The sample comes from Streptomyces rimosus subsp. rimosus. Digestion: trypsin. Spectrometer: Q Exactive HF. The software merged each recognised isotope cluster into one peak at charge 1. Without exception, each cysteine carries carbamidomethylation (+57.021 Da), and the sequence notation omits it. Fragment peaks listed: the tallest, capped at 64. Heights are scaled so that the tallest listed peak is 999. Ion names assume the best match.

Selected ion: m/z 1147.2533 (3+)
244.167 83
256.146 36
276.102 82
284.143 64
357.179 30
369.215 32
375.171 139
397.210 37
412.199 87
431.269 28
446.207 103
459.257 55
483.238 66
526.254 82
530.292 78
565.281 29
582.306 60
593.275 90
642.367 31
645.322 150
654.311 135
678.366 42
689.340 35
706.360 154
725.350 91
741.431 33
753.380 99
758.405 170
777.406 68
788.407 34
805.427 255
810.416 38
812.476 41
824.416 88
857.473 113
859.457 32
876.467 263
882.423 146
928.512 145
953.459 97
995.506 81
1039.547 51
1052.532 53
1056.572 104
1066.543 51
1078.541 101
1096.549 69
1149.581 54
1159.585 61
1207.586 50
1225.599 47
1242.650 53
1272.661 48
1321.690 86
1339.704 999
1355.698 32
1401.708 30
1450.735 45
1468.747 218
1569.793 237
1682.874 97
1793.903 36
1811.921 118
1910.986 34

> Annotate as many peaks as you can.
y2 = 244.17, y5 = 459.26, y6 = 530.29, y7 = 645.32, y8 = 758.41, y9 = 857.47, y10 = 928.51, y11 = 1056.57, y12 = 1242.65, y13 = 1339.70, y14 = 1468.75, y15 = 1569.79, y16 = 1682.87, y17 = 1811.92, y18 = 1910.99, b2 = 276.10, b3 = 375.17, b4 = 446.21, b5 = 593.28, b6 = 706.36, b7 = 805.43, b8 = 876.47, b11 = 1159.59, b12 = 1272.66, b13 = 1401.71, y11-NH3 = 1039.55, y13-H2O = 1321.69, y14-H2O = 1450.74, y17-H2O = 1793.90, b6-NH3 = 689.34, b7-CH4SO = 741.43, b7-NH3 = 788.41, a5 = 565.28, a6 = 678.37, internal EQV = 357.18, internal VAPE = 397.21, internal PWQ = 412.20, internal VAFL = 431.27, internal PWQA = 483.24, internal PEGIE = 526.25, internal PWQAV = 582.31, internal PEGIEQ = 654.31

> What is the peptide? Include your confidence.
M(ox)QVAFLVAPEGIEQVELTEPWQAVIDAGGTPK, probability 99%

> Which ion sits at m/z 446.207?
Assignment for m/z 446.207: b4, i.e. the first 4 residues (MQVA), charge 1+.

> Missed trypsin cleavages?
None present.

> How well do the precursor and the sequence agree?
The error is 0.0 ppm, given a calculated m/z of 1147.2533.